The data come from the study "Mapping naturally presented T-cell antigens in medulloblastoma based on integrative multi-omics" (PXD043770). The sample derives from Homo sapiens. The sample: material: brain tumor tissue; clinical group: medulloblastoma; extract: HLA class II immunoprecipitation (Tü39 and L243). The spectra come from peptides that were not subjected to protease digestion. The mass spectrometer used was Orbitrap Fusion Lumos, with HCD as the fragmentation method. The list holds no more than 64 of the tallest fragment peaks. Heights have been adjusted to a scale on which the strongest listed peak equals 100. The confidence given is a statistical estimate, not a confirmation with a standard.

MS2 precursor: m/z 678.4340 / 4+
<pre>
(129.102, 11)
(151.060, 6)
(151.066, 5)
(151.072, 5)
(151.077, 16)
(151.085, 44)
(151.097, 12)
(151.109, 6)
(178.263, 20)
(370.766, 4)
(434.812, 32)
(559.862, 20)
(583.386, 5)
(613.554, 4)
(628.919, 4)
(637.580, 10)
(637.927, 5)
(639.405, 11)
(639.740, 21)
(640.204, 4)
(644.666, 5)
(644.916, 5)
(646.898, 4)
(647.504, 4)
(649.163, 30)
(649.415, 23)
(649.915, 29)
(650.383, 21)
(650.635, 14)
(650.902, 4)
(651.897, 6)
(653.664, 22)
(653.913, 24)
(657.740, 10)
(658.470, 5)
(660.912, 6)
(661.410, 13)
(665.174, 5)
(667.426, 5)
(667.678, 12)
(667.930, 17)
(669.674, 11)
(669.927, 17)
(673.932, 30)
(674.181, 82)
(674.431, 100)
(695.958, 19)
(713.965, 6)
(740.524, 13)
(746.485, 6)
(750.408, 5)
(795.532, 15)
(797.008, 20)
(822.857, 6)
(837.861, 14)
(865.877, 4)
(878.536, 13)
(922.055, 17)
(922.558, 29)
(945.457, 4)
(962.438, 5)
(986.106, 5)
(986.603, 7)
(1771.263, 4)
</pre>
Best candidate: AKKRKKKSYTTPKKNKHKRKKV, probability 90%
Modifications: none
Formula: C121H220N42O28
Calculated mass: 2709.7082 Da
Intensity explained: 52%
Species: Homo sapiens
Residues whose order the peaks leave open: A1-K2, K3-K6, P12-K13, K14-K16, K18-V22
Annotation:
<pre>
(129.102, 11) [unassigned]
(151.060, 6) [unassigned]
(151.066, 5) [unassigned]
(151.072, 5) [unassigned]
(151.077, 16) [unassigned]
(151.085, 44) [unassigned]
(151.097, 12) [unassigned]
(151.109, 6) [unassigned]
(178.263, 20) [unassigned]
(370.766, 4) [b6++]
(434.812, 32) [b7++]
(559.862, 20) [b9++]
(583.386, 5) [y9++]
(613.554, 4) [unassigned]
(628.919, 4) [unassigned]
(637.580, 10) [unassigned]
(637.927, 5) [unassigned]
(639.405, 11) [b16+++]
(639.740, 21) [b16+++ isotope]
(640.204, 4) [unassigned]
(644.666, 5) [unassigned]
(644.916, 5) [unassigned]
(646.898, 4) [unassigned]
(647.504, 4) [unassigned]
(649.163, 30) [unassigned]
(649.415, 23) [unassigned]
(649.915, 29) [unassigned]
(650.383, 21) [unassigned]
(650.635, 14) [unassigned]
(650.902, 4) [unassigned]
(651.897, 6) [b11-H2O++]
(653.664, 22) [unassigned]
(653.913, 24) [unassigned]
(657.740, 10) [y16+++]
(658.470, 5) [y5]
(660.912, 6) [b11++]
(661.410, 13) [unassigned]
(665.174, 5) [unassigned]
(667.426, 5) [unassigned]
(667.678, 12) [unassigned]
(667.930, 17) [unassigned]
(669.674, 11) [unassigned]
(669.927, 17) [unassigned]
(673.932, 30) [p-H2O++++]
(674.181, 82) [p-NH3++++]
(674.431, 100) [p-NH3++++ isotope]
(695.958, 19) [y11++]
(713.965, 6) [unassigned]
(740.524, 13) [b6]
(746.485, 6) [y12++]
(750.408, 5) [unassigned]
(795.532, 15) [y6]
(797.008, 20) [y13++]
(822.857, 6) [unassigned]
(837.861, 14) [y20+++]
(865.877, 4) [unassigned]
(878.536, 13) [y14++]
(922.055, 17) [y15++]
(922.558, 29) [y15++ isotope]
(945.457, 4) [unassigned]
(962.438, 5) [unassigned]
(986.106, 5) [y16++]
(986.603, 7) [y16++ isotope]
(1771.263, 4) [unassigned]
</pre>